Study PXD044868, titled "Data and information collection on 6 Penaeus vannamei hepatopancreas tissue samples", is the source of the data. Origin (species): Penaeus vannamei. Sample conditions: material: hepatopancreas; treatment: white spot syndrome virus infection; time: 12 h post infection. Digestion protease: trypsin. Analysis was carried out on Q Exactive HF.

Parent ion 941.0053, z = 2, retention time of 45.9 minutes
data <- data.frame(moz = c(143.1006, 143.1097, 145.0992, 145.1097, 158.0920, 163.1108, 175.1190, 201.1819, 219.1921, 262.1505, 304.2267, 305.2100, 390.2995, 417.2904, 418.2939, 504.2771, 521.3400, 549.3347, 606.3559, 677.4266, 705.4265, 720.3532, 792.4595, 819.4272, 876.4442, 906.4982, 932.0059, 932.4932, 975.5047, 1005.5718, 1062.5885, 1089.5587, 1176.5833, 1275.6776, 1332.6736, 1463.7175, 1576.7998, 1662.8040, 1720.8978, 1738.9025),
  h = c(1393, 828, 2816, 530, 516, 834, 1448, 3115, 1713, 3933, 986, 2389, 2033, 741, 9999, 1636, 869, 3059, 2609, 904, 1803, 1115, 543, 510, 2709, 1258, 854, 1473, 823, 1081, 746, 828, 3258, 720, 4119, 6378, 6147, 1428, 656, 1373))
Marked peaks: {"158.0920": "y1-NH3", "175.1190": "y1", "262.1505": "y2", "305.2100": "intact tag", "390.2995": "a1", "418.2939": "b1", "504.2771": "y4", "521.3400": "a2", "549.3347": "b2", "606.3559": "b3", "677.4266": "a4", "705.4265": "b4", "720.3532": "y6", "792.4595": "b5", "819.4272": "y7", "876.4442": "y8", "906.4982": "b6", "932.0059": "precursor-H2O^2+", "932.4932": "precursor-NH3^2+", "975.5047": "y9", "1005.5718": "b7", "1062.5885": "b8", "1089.5587": "y10", "1176.5833": "y11", "1332.6736": "y13", "1463.7175": "y14"}
Candidate: (+304.21)-LMGVSNVGVSEIESR 99%
Modified residues: an iTRAQ 8-plex tag on the N-terminus
Elemental formula: C72[13C]7H137N22[15N]O27S
Calculated mass: 1879.9980 Da
Error: -1.0 ppm
Intensity explained: 71%
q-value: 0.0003
From protein: Spectrin alpha chain (C7M84_018870, A0A3R7LUE4)
Location: 1778-1792
Taxon: Penaeus vannamei
Neutral mass: 1879.996 Da